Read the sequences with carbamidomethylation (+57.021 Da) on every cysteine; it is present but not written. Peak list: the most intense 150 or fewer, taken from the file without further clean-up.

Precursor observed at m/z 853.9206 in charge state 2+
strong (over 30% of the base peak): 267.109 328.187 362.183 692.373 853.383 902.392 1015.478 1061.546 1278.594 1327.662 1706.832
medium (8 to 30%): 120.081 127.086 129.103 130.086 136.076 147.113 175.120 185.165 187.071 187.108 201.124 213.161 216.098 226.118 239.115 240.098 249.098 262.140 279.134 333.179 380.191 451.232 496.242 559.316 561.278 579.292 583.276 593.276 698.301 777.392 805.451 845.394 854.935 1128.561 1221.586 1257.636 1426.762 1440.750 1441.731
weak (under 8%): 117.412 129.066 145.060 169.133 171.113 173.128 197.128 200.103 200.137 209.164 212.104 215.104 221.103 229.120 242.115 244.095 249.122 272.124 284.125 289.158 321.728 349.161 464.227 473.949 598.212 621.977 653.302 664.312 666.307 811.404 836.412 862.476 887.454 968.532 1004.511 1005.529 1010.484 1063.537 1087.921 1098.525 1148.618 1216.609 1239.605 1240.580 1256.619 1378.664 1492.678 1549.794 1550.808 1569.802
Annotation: 147.113 [y1 +K], 262.140 [y2 +D], 333.179 [y3 +A], 496.242 [y4 +Y], 583.276 [y5 +S], 698.301 [y6 +D], 902.392 [y8 +GF], 1015.478 [y9 +L], 1128.561 [y10 +L], 1256.619 [y11 +Q], 1327.662 [y12 +A], 1440.750 [y13 +L], 1569.802 [y14 +E], 267.109 [b2 +HE], 380.191 [b3 +L], 451.232 [b4 +A], 579.292 [b5 +Q], 692.373 [b6 +L], 805.451 [b7 +L], 862.476 [b8 +G], 129.103 [y1-H2O], 130.086 [y1-NH3], 1239.605 [y11-NH3], 249.098 [b2-H2O], 362.183 [b3-H2O], 561.278 [b5-H2O], 239.115 [a2], 171.113 [int. LG], 187.071 [int. AD], 200.103 [int. AQ], 120.081 [immonium F], 136.076 [immonium Y]
Peptide matches: {"HELAQLLGFDSYADK": "99%"}
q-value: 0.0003
Residues whose order the peaks leave open: none

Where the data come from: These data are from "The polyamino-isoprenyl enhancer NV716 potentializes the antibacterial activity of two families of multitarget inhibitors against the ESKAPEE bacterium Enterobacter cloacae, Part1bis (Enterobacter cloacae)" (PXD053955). Source organism: Enterobacter cloacae. Sample details: strain: ATCC 23355; material: cell lysate; extract: streptavidin enrichment of click-labelled proteins. Cleaved with trypsin. Mass spectrometer: Q Exactive Plus. Fragment peaks have been charge-reduced to 1+ wherever their charge could be determined.